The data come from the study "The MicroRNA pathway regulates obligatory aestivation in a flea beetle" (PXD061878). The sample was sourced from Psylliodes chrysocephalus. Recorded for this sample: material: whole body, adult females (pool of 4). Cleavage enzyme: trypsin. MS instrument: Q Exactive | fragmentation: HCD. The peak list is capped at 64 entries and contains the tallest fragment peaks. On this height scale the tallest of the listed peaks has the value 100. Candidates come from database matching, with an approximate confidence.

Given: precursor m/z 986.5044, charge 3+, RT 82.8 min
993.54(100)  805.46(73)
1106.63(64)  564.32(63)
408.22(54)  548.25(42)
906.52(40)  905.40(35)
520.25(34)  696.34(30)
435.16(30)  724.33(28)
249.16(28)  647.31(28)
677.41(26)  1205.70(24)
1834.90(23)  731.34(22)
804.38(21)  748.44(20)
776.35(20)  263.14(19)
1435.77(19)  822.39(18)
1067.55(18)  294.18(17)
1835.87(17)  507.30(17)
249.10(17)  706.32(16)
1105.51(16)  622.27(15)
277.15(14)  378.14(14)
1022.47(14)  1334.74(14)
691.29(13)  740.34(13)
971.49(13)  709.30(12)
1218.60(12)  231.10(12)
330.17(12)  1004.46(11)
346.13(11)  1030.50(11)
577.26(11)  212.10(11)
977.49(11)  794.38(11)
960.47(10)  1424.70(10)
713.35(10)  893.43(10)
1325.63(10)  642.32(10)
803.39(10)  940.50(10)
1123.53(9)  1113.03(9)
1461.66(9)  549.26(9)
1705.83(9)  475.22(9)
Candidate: LYSEESIAETLSAQTEVLSTGALGVNFK
Estimated confidence: 99%
Alternatives: nothing close
Formula: C130H209N31O47; Monoisotopic mass: 2956.4917 Da; Error: -0.1 ppm; Matched intensity: 54%; Bond coverage: 19 of 27; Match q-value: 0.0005; Precursor neutral mass: 2956.491 Da; Order not fixed by the main ion series: L1-Y2, S3-E5, L11-Q14, S19-T20, F27-K28
Fragment annotation:
m/z 231.10: internal ET
m/z 249.16: a2
m/z 277.15: b2
m/z 294.18: y2
m/z 330.17: internal ESI
m/z 346.13: internal SEE
m/z 408.22: y3
m/z 475.22: b4-H2O
m/z 507.30: y4
m/z 564.32: y5
m/z 622.27: b5
m/z 677.41: y6
m/z 691.29: b6-H2O
m/z 709.30: b6
m/z 748.44: y7
m/z 804.38: b7-H2O
m/z 805.46: y8
m/z 822.39: b7
m/z 893.43: b8
m/z 993.54: y10
m/z 1004.46: b9-H2O
m/z 1022.47: b9
m/z 1105.51: b10-H2O
m/z 1106.63: y11
m/z 1123.53: b10
m/z 1205.70: y12
m/z 1218.60: b11-H2O
m/z 1334.74: y13
m/z 1435.77: y14